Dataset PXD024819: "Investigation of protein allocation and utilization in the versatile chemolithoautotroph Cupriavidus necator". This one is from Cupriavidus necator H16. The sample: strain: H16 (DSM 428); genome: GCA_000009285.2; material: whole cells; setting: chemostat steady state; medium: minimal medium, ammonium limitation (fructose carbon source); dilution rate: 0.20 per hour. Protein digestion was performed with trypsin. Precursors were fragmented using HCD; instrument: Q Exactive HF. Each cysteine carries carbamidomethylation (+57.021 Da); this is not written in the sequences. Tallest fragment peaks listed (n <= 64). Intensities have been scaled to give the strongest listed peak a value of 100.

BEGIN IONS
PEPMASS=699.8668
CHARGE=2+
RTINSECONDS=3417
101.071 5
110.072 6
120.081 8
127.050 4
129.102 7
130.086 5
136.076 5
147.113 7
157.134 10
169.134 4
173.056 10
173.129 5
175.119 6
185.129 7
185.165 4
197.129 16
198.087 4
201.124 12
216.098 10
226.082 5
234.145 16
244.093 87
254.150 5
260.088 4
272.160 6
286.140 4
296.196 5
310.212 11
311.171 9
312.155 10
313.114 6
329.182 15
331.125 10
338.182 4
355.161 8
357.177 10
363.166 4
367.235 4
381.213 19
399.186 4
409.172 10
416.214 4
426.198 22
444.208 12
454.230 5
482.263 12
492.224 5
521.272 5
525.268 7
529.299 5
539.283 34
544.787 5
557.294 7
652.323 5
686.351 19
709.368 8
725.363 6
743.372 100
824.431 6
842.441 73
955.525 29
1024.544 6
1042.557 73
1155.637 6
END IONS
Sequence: GDALSLVGFGTFSK
Est. probability: 99%
Modified residues: none
Calculated mass: 1397.7191 Da
Precursor error: -0.0 ppm
Intensity explained: 79%
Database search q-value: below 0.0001
Measured neutral mass: 1397.719 Da
Order not shown by the fragments: G1-D2
Identified fragments:
743.372	y7+
244.093	b3+
842.441	y8+
1042.557	y10+
539.283	y5+
955.525	y9+
426.198	b5-H2O+
686.351	y6+
381.213	y3+
234.145	y2+
329.182	a4+
444.208	b5+
201.124	int. LS
482.263	y4+
157.134	int. AL-CO
173.056	b2+
216.098	a3+
357.177	b4+
120.081	immonium F
147.113	y1+
185.129	int. AL
129.102	y1-H2O+
557.294	b6+
1155.637	y11+
1024.544	y10-H2O+
272.160	int. ALS
824.431	y8-H2O+
725.363	y7-H2O+
173.129	int. LS-CO
529.299	a6+
226.082	b3-H2O+
521.272	y5-H2O+
130.086	y1-NH3+
254.150	int. ALS-H2O
363.166	int. GFGT
416.214	a5+